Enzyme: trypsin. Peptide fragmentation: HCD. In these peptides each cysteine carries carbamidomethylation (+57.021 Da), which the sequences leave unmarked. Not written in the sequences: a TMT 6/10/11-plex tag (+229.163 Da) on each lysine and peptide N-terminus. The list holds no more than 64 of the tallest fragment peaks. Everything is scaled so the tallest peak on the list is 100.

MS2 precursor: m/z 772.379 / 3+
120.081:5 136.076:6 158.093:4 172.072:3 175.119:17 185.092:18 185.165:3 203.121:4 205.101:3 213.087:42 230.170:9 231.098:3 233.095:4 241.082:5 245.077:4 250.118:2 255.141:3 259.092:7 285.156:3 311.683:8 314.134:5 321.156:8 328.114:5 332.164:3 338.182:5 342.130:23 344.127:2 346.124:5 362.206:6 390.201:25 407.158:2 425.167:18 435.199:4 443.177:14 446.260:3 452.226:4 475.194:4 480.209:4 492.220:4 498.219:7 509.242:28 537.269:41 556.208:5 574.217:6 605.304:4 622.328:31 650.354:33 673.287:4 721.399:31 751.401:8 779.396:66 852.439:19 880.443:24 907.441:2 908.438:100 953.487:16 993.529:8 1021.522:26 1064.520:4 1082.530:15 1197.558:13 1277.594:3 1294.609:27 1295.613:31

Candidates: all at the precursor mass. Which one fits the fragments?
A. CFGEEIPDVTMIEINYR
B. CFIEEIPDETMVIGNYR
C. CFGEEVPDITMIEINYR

Answer: B
Matched b and y ion counts: 5 for A, 17 for B and 5 for C.

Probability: 0.99
Assignments:
  120.08 imm(F)
  136.08 imm(Y)
  158.09 y1-NH3
  172.07 internal GN
  175.12 y1
  185.09 internal PD-CO
  205.10 internal TM-CO
  213.09 internal PD
  230.17 whole tag
  231.10 internal ET
  233.10 internal TM
  241.08 internal EE-H2O
  245.08 internal DE
  259.09 internal EE
  285.16 internal IGN
  321.16 y2-NH3
  328.11 internal DET-H2O
  332.16 internal TMV
  338.18 y2
  342.13 internal PDE
  346.12 internal DET
  362.21 a1
  390.20 b1
  435.20 y3-NH3
  443.18 internal PDET
  452.23 y3
  492.22 y4-NH3
  509.24 y4
  537.27 b2
  574.22 internal PDETM
  605.30 y5-NH3
  622.33 y5
  650.35 b3
  673.29 internal PDETMV
  721.40 y6
  751.40 a4
  779.40 b4
  852.44 y7
  880.44 a5
  908.44 b5
  953.49 y8
  993.53 a6
  1021.52 b6
  1064.52 y9-H2O
  1082.53 y9
  1197.56 y10
  1277.59 y11-NH3
  1294.61 y11
  1295.61 y11+i